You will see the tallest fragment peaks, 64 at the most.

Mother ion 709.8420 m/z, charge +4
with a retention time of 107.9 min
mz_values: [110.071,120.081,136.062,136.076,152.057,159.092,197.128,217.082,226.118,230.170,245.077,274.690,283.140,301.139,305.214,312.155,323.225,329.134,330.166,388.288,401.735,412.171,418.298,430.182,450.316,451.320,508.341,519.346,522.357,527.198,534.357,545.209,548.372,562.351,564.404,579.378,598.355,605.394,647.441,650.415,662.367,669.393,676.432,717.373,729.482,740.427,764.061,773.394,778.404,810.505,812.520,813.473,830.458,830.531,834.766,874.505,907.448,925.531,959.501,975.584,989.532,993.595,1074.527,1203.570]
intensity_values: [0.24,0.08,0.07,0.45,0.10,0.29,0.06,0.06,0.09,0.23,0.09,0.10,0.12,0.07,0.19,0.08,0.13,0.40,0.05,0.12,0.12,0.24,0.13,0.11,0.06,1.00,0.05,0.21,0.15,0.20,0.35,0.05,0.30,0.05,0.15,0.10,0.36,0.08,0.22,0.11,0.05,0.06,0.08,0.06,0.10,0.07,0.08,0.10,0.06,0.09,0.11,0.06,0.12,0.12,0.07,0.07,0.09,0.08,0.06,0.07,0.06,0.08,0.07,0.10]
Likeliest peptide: [TMTpro]-GTWEELC[Carbamidomethyl]NSC[Carbamidomethyl]EMENEVLK[TMTpro]
Confidence: about even, 60%
Matched peaks: 159.092 imm. W | 305.214 cleaved tag | 451.320 y1 | 564.404 y2 | 778.404 b4 | 907.448 b5

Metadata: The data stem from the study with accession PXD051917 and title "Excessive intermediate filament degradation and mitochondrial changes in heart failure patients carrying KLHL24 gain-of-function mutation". The sample is from Homo sapiens. Digestion protease: trypsin. These are HCD spectra acquired on Orbitrap Exploris 480.